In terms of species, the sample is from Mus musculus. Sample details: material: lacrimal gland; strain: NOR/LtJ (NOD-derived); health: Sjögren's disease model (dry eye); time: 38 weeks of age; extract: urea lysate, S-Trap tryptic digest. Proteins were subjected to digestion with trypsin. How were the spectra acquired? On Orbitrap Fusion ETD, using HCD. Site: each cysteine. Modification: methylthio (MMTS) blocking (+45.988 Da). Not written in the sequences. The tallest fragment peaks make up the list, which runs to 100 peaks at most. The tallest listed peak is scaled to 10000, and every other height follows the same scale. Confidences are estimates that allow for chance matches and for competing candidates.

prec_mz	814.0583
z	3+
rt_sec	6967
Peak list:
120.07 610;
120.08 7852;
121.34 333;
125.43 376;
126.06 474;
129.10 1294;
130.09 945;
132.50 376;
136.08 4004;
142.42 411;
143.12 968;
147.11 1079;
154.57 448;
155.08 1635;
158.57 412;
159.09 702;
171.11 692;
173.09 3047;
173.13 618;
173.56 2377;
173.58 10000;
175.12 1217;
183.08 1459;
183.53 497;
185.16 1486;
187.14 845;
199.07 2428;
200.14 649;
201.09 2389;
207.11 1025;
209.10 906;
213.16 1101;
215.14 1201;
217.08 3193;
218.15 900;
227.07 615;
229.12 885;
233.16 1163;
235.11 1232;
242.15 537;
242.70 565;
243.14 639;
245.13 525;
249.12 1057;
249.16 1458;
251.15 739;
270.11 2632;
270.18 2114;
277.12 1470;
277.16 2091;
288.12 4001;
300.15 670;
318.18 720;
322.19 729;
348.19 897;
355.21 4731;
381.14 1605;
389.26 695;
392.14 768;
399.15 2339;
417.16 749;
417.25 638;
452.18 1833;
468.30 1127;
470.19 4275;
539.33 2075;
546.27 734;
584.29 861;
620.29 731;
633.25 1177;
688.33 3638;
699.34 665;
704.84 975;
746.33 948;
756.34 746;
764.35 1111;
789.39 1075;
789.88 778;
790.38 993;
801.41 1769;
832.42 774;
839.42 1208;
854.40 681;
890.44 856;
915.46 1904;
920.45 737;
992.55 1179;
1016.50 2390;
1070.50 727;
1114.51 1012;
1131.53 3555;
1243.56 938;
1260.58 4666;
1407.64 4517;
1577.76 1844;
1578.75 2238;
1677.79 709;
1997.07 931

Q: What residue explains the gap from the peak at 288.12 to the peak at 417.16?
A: The gap is 129.04, which matches glutamate (E), residue mass 129.04.

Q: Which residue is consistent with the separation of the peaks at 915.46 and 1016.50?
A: Between the peaks lies a gap of 101.04, matching threonine (T), for which the residue mass is 101.05.

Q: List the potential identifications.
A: EASEAYLVGLFEDTNLCAIHAK 0.99

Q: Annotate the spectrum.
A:
* 120.08 = F immonium
* 129.10 = y1-H2O
* 130.09 = y1-NH3
* 136.08 = Y immonium
* 143.12 = internal GL-CO
* 147.11 = y1
* 171.11 = internal GL
* 173.09 = a2
* 183.08 = b2-H2O
* 185.16 = internal LV-CO
* 199.07 = internal SE-H2O
* 200.14 = y2-H2O
* 201.09 = b2
* 207.11 = internal AY-CO
* 209.10 = internal HA
* 213.16 = internal LV
* 217.08 = internal SE
* 218.15 = y2
* 235.11 = internal AY
* 249.12 = internal FE-CO
* 249.16 = internal YL-CO
* 251.15 = internal IH
* 270.11 = b3-H2O
* 270.18 = internal LVG
* 277.12 = internal FE
* 277.16 = internal YL
* 288.12 = b3
* 318.18 = internal GLF
* 322.19 = internal AIH
* 348.19 = internal AYL
* 355.21 = y3
* 399.15 = b4-H2O
* 417.16 = b4
* 468.30 = y4
* 470.19 = b5-H2O
* 539.33 = y5
* 633.25 = b6-H2O
* 688.33 = y6
* 746.33 = b7-H2O
* 764.35 = b7
* 789.39 = y14++
* 801.41 = y7
* 915.46 = y8
* 920.45 = b9
* 1016.50 = y9
* 1114.51 = y10-NH3
* 1131.53 = y10
* 1243.56 = y11-NH3
* 1260.58 = y11
* 1407.64 = y12
* 1577.76 = y14
* 1578.75 = y14 iso1

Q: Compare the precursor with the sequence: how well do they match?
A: A theoretical m/z of 814.0556 puts the error at +3.3 ppm.

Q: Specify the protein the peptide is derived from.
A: Histone H3.3 (H3-3a, P84244), residues 95 to 116; number of other genes with the same peptide: 5.

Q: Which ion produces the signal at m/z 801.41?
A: It is y7 at m/z 801.41: the last 7 residues (LCAIHAK), charge 1+.